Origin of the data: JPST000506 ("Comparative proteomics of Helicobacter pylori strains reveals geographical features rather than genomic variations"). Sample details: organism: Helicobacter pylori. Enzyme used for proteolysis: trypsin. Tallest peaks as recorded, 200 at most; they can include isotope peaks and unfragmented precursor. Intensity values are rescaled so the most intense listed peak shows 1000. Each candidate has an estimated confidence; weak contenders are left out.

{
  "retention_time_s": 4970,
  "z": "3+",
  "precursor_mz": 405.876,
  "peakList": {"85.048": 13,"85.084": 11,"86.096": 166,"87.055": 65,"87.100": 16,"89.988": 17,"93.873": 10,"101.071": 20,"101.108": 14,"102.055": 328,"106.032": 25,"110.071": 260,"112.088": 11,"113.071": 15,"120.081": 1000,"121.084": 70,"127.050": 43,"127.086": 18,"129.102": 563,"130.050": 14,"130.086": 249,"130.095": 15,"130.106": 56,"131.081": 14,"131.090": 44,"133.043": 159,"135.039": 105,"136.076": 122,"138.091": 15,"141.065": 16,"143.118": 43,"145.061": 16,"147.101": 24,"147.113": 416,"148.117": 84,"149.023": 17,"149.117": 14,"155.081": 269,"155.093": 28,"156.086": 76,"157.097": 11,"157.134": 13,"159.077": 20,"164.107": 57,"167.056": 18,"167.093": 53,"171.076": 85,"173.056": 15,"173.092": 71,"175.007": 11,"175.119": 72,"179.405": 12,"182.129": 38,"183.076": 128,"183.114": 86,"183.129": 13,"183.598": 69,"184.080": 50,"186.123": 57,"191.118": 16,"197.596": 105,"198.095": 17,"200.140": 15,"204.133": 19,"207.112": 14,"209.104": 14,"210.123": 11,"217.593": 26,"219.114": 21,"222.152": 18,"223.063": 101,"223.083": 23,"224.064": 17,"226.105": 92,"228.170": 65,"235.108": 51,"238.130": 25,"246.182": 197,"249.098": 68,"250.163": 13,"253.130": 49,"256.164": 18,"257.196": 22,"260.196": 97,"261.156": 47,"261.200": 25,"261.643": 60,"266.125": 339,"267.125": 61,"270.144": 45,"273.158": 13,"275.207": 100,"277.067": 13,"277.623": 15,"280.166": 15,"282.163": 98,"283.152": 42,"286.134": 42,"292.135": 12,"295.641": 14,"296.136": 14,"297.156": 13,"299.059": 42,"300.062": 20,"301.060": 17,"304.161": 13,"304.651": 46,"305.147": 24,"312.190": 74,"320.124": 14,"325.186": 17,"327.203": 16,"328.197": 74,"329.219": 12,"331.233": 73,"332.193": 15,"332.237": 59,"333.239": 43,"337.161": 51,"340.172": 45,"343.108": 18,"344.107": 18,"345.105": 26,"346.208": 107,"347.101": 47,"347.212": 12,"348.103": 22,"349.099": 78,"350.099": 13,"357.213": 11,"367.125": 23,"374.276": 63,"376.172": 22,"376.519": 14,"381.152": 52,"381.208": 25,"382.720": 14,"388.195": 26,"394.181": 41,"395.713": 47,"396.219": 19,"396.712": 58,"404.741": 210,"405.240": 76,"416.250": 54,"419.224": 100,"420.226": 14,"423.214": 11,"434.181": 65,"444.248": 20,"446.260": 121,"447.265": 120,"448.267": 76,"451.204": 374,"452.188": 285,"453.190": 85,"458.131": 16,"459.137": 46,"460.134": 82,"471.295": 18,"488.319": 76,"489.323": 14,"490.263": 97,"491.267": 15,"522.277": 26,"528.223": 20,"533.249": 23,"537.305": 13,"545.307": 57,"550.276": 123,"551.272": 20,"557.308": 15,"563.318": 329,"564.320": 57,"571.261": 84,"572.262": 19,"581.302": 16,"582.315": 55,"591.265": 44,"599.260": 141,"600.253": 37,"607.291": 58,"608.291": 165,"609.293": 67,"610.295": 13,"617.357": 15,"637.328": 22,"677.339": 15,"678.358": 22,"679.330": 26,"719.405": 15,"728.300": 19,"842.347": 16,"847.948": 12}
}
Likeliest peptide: AH(+57.02)ADFENVKK (prob. 45%); alternatively (+57.02)-AHADFENVKK (prob. 25%)
Assigned peaks (top candidate):
F immonium: 120.081
y1-H2O: 129.102
y1: 147.113
b2: 266.125
E immonium: 102.055
b4: 452.188
H immonium: 110.071
y1-NH3: 130.086
b5: 599.260
y2: 275.207
b4 isotope: 453.190
y1 isotope: 148.117
a5: 571.261
y4: 488.319
F immonium isotope: 121.084
b4-H2O: 434.181
N immonium: 87.055
y3: 374.276
b2 isotope: 267.125
internal H(+57.02)AD: 381.152
b3: 337.161
b4-H2O++: 217.593
a2: 238.130
y2-H2O: 257.196
internal H(+57.02)ADF: 528.223
a5 isotope: 572.262
b6: 728.300
y4-NH3: 471.295
b7: 842.347
y5: 617.357
K immonium: 101.108
y4 isotope: 489.323
y6++: 382.720